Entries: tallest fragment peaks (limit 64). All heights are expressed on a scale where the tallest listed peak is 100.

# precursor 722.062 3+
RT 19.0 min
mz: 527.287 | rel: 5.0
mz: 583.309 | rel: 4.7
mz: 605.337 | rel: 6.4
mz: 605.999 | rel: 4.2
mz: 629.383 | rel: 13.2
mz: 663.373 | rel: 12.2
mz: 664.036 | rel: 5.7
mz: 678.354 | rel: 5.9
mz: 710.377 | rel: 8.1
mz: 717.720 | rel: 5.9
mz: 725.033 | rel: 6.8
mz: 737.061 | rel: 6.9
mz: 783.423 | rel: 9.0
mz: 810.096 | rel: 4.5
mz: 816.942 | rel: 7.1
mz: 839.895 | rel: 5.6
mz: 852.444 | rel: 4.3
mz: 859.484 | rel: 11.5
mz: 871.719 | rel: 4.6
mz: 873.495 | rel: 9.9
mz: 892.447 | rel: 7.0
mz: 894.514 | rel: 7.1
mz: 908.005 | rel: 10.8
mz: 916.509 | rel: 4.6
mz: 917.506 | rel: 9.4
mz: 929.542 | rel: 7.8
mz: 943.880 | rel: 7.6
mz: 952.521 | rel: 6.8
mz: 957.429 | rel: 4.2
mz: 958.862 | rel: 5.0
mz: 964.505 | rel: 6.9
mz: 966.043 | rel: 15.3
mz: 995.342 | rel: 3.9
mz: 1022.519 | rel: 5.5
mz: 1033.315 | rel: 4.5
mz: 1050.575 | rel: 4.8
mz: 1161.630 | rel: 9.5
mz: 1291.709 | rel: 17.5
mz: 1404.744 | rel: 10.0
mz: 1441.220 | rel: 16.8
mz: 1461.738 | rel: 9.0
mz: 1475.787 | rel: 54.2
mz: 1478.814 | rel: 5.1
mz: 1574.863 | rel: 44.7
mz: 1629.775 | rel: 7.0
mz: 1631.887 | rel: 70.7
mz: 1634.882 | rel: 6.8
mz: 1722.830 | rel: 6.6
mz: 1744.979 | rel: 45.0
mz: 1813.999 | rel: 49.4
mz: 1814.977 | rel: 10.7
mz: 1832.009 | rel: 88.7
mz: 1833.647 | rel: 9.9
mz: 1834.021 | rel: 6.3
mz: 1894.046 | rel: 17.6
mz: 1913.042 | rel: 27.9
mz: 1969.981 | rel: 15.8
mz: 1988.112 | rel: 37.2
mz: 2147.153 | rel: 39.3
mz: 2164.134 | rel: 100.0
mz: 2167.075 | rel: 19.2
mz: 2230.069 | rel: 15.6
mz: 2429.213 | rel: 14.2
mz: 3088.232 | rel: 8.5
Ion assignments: b(6)-NH3 at 678.35, y(16)-H2O(2+) at 783.42, y(10) at 873.50, b(8) at 894.51, b(17)-NH3(2+) at 908.01, b(17)(2+) at 916.51, b(18)(2+) at 966.04, b(11) at 1291.71, b(13) at 1475.79, b(14) at 1574.86, b(15) at 1631.89, b(16) at 1744.98, b(17)-H2O at 1814.00, b(17)-NH3 at 1814.98, b(17) at 1832.01, b(18)-H2O at 1913.04, b(19) at 1988.11
Putative peptide: VREPVNAKPNWLAVGLSVGAS (good)
Matched intensity: 50%
Bond coverage: 9 of 20
From protein: NADH dehydrogenase [ubiquinone] 1 subunit C1, mitochondrial (Ndufc1, Q9CQY9)
Precursor neutral mass: 2163.164 Da
Order not shown by the fragments: V1-K8, P9-W11, L12-A13, A20-S21

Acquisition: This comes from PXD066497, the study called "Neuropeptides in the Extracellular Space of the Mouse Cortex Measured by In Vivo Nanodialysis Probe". The sample comes from Mus musculus. Protease treatment was omitted before the peptides were measured. The spectra were recorded on timsTOF Pro.